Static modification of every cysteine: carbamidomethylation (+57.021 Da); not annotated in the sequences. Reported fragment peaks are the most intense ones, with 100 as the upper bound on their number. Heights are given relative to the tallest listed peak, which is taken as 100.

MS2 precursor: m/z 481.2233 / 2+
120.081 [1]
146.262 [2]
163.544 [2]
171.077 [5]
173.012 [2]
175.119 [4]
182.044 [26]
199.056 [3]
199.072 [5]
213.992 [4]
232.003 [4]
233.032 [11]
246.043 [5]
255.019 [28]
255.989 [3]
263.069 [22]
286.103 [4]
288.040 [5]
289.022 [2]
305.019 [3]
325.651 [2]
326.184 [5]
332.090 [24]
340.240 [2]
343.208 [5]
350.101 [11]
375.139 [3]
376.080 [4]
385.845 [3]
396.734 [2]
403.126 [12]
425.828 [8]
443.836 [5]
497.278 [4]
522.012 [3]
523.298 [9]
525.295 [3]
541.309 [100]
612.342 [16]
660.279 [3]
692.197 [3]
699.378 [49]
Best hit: DM[+15.9949]SAPTPAR
Conf.: 0.99
Alternative assignments: n/a
Modifications: oxidation on M2
Calculated monoisotopic mass: 960.4335 Da
Backbone bonds with an ion: 5 of 8
Protein match: Ubiquitin-like modifier-activating enzyme ATG7 (ATG7, O95352)
Observed mass: 960.432 Da
Order taken from the database: D1-M2, P5-T6, P7-A8
Identified fragments:
- y5, 541.309
- y7, 699.378
- b3-H2O, 332.090
- b2, 263.069
- y6, 612.342
- b4-H2O, 403.126
- b3, 350.101
- y5-H2O, 523.298
- y3, 343.208
- b2-CH4SO, 199.072
- y3-NH3, 326.184
- y1, 175.119
- b3-CH4SO, 286.103

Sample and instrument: This one is from Homo sapiens. Fragmentation method: HCD.